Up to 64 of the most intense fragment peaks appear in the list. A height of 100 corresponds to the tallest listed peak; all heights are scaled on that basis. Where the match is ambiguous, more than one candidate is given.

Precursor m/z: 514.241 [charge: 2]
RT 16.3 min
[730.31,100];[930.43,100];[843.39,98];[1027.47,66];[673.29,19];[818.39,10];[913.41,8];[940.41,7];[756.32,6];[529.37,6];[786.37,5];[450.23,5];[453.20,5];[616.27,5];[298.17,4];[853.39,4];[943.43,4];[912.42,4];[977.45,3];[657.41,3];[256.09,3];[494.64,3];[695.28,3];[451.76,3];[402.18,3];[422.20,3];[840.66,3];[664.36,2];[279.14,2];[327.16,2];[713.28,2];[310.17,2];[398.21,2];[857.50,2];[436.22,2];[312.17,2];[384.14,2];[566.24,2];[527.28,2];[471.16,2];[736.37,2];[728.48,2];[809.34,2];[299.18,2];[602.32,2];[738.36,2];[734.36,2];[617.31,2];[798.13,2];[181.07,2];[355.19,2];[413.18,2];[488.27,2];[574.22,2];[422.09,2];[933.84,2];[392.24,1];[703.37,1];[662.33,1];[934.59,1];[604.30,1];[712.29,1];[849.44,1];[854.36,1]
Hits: {"PSLGGYYDR": "very high"}
Formula: C46H66N12O15; Cleavages seen: 8 of 8; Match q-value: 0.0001; Organism: Periconia digitata; Measured neutral mass: 1026.467 Da; Order not shown by the fragments: none
Peak labels:
ion	m/z
b4	355.19
y7++	422.20
y3	453.20
y4	616.27
y5	673.29
y6-NH3	713.28
y6	730.31
b7	738.36
y7	843.39
b8	853.39
y8-H2O	912.42
y8-NH3	913.41
y8	930.43

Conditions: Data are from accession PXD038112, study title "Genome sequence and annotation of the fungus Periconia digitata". Biological source: Periconia digitata. Sample details: strain: Y3 (CNCM I-4278); material: mycelium. enzyme=trypsin. Recorded on timsTOF Pro.